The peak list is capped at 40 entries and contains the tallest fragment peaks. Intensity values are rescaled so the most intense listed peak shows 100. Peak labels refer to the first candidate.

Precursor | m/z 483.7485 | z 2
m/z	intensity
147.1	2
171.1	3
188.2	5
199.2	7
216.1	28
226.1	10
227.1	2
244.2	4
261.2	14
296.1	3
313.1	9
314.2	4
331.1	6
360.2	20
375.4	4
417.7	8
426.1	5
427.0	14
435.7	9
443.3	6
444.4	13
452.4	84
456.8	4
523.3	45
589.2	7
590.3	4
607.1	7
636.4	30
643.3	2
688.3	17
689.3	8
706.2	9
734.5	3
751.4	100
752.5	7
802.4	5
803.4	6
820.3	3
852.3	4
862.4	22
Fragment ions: 147.1 y1 +K; 261.2 y2 +N; 360.2 y3 +V; 523.3 y4 +Y; 636.4 y5 +L; 751.4 y6 +D; 427.0 y7++ +T; 216.1 b2 +NT; 331.1 b3 +D; 444.4 b4 +L; 607.1 b5 +Y; 706.2 b6 +V; 820.3 b7 +N; 244.2 y2-NH3; 417.7 y7-H2O++; 199.2 b2-NH3; 313.1 b3-H2O; 426.1 b4-H2O; 589.2 b5-H2O; 688.3 b6-H2O; 802.4 b7-H2O; 803.4 b7-NH3; 188.2 a2; 752.5 y6 iso1
Call: NTDLYVNK, near certain
Modifications: none | Calculated mass: 965.4818 Da | Precursor mass error: +0.7 ppm | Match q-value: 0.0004 | Source protein: Uncharacterized membrane protein YvbJ (yvbJ, O32247) | Position in protein: 181-188 | Observed mass: 965.482 Da

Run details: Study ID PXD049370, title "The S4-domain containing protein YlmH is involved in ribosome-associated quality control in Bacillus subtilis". The sample originates from Bacillus subtilis subsp. subtilis str. 168. Recorded for this sample: strain: 168; material: cells; medium: LB; extract: anti-FLAG affinity pull-down, in-gel tryptic digest. Peptides were generated by digestion with trypsin. Acquisition instrument: Q Exactive Plus. Fragment masses are of low resolution, good to about 0.5 m/z.